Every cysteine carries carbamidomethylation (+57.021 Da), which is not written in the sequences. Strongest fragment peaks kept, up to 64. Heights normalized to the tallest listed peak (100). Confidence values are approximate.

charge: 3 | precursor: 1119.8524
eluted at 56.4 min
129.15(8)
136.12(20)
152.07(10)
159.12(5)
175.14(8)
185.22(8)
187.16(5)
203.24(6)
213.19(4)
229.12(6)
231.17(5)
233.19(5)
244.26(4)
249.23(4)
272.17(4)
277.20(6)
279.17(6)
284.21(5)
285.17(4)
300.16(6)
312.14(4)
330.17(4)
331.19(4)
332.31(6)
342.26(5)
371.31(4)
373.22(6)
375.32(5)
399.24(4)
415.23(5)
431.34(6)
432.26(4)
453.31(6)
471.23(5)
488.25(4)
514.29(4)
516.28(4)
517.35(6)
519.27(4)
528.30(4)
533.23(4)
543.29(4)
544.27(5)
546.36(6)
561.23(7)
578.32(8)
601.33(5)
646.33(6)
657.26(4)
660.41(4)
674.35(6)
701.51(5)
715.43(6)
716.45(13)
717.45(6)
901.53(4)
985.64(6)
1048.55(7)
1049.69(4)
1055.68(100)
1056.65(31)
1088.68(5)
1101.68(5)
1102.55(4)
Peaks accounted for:
y1-H2O 129.15
imm Y 136.12
b2 279.17
y3 332.31
y4 431.34
b6-NH3 674.35
y6 715.43
y8 901.53
y9 1048.55
y9 13C 1049.69
b18++ 1055.68
Assignment: YDANNIYLATTYSETQNM[+15.9949]TVFADHFVANK
Assignment confidence: fairly confident, 90%
Alternatives: none in contention
PTMs: oxidation on M18; Elemental formula: C149H217N37O50S; Calculated monoisotopic mass: 3356.5296 Da; Source protein: Putative outer membrane porin protein NmpC (nmpC, P21420); Protein positions: 247-275; Measured neutral mass: 3356.535 Da; Residues the ladder does not order: Y1-D2, A3-M18, T19-V20, A22-D23, H24-F25, A27-K29

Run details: Sample organism: Escherichia coli. Overnight Mueller-Hinton II broth cultures pelleted; lysis in deoxycholate buffer with heat and sonication, reduction, alkylation, acetone precipitation, trypsin digestion; nano-LC C18 90-min gradient, Orbitrap Fusion Lumos DDA, HCD with ion trap MS/MS. Sample details: material: cell pellet; medium: Mueller-Hinton II broth; time: overnight culture. The proteins underwent trypsin digestion. Recorded with HCD fragmentation (instrument: Orbitrap Fusion Lumos). Expect fragment mass errors of up to 0.5 m/z.